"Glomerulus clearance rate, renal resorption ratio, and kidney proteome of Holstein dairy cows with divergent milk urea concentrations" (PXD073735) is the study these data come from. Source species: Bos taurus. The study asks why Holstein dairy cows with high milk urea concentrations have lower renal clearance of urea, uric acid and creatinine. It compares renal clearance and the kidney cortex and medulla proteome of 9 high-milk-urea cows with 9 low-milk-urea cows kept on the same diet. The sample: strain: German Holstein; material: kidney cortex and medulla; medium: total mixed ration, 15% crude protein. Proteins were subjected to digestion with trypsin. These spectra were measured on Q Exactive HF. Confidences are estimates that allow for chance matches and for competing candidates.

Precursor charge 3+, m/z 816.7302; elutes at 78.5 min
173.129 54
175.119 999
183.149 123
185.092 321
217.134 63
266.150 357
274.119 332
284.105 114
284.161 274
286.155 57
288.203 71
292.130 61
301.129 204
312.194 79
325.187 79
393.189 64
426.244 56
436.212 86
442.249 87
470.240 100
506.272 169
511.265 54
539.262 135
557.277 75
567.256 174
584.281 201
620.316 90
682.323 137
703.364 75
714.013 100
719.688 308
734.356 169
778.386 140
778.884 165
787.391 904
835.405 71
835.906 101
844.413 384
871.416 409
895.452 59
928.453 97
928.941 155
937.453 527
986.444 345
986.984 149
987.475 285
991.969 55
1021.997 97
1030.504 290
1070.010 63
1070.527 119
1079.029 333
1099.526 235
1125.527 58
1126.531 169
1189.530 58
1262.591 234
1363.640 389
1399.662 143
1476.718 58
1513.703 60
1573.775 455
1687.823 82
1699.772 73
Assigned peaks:
ion	m/z
y1+	175.119
y2+	393.189
y3+	506.272
y4+	620.316
y5+	734.356
y6+	871.416
y6++	436.212
y7+	986.444
y8+	1099.526
y9+	1262.591
y10+	1363.640
y10++	682.323
y11+	1476.718
y12+	1573.775
y12++	787.391
y13+	1687.823
y13++	844.413
y14++	937.453
y15++	986.984
y16++	1030.504
y17++	1079.029
y17+++	719.688
b3+	292.130
y12-H2O++	778.386
y12-NH3++	778.884
y13-H2O++	835.405
y13-NH3++	835.906
y14-H2O++	928.453
y14-NH3++	928.941
y16-NH3++	1021.997
b3-H2O+	274.119
b6-H2O+	557.277
internal PS	185.092
internal PSV-H2O	266.150
internal PSV	284.161
internal VW	286.155
internal WN	301.129
internal PIT	312.194
internal NPI	325.187
internal PSVW	470.240
internal WNPI	511.265
internal PSVWN	584.281
internal PITYLD	703.364
Putative IDs:
- GSFPSVWNPITYLDHNNLW[Dioxidation]R: 90%
Mods: dioxidation on W19 | Elemental formula: C113H158N30O32 | Mass error: +1.2 ppm | Intensity explained: 82% | Cleavages seen: 17 of 19 | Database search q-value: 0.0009 | Observed mass: 2447.169 Da | Order not shown by the fragments: G1-F3